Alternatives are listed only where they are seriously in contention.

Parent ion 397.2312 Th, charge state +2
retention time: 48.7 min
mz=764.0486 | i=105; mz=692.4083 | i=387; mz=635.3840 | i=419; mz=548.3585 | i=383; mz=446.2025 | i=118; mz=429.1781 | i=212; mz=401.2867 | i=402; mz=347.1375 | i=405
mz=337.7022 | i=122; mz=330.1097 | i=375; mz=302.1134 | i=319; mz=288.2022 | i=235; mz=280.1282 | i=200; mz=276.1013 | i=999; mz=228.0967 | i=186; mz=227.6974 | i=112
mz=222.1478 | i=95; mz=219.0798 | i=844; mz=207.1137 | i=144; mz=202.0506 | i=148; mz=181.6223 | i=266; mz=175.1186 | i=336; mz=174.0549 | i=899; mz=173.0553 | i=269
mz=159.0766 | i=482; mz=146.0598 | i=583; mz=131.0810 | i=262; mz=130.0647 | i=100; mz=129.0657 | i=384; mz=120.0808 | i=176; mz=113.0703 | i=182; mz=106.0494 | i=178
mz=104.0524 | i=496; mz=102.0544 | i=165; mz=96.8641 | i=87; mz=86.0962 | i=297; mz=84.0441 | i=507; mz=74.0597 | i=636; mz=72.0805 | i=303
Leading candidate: TGSFLLR, probability 0.99
Calculated monoisotopic mass: 792.4494 Da
Error: -1.9 ppm
Cleavages seen: 6 of 6
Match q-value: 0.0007
Observed mass: 792.448 Da
Termini: one end was not made by the enzyme
Order not shown by the fragments: none
Assigned peaks:
- a1, 74.06
- b2, 159.08
- y5, 635.38
- y3, 401.29
- y6, 692.41
- y4, 548.36
- y1, 175.12
- immonium L/I, 86.10
- a2, 131.08
- y2, 288.20
- b3-H2O, 228.10
- immonium F, 120.08
- y6-H2O++, 337.70

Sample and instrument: The biological material was derived from Arabidopsis thaliana. Sample conditions: genotype: DCS2 overexpression (YFP tag); treatment: immunoprecipitation bait DCS2 (YFP tag). Digestion: trypsin. Which instrument and fragmentation? Orbitrap Fusion and HCD.